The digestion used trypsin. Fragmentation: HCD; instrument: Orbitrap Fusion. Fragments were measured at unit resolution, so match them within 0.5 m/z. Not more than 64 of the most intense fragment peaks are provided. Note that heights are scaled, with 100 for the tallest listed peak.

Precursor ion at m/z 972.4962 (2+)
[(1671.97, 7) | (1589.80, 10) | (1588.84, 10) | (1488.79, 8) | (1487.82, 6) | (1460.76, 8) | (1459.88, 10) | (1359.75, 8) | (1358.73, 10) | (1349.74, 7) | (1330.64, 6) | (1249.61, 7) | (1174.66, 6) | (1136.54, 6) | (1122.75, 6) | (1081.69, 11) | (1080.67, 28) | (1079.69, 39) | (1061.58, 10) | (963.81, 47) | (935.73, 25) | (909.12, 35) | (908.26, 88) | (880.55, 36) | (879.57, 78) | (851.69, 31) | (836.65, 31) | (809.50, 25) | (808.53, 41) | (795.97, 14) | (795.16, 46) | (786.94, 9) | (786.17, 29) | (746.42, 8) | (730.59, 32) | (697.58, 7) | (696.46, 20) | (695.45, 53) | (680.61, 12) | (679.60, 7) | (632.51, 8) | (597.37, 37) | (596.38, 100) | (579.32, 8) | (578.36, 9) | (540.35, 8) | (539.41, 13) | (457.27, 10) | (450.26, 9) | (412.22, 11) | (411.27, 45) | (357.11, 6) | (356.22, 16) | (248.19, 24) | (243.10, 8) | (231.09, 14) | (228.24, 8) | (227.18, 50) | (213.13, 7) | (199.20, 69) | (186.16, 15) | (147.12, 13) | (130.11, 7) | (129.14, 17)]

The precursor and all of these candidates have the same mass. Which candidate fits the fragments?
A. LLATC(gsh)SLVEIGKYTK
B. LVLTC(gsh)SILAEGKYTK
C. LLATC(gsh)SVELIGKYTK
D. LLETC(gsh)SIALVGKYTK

LLETC(gsh)SIALVGKYTK, option D.

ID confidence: 90%
Annotated peaks: {"y1-H2O": 129.14, "y1": 147.12, "a2": 199.20, "b2": 227.18, "y2-NH3": 231.09, "y2": 248.19, "b3": 356.22, "y3": 411.27, "y3+i": 412.22, "b4": 457.27, "y4": 539.41, "y5-H2O": 578.36, "y5": 596.38, "y5+i": 597.37, "y6": 695.45, "y6+i": 696.46, "y12-H2O^2": 786.17, "y12^2": 795.16, "y7": 808.53, "y7+i": 809.50, "y8": 879.57, "y8+i": 880.55, "p-H2O^2": 963.81, "y10-H2O": 1061.58, "y10": 1079.69, "y10+i": 1080.67, "b8": 1136.54, "b9": 1249.61, "b10-H2O": 1330.64, "y11": 1487.82, "y12": 1588.84, "y12+i": 1589.80}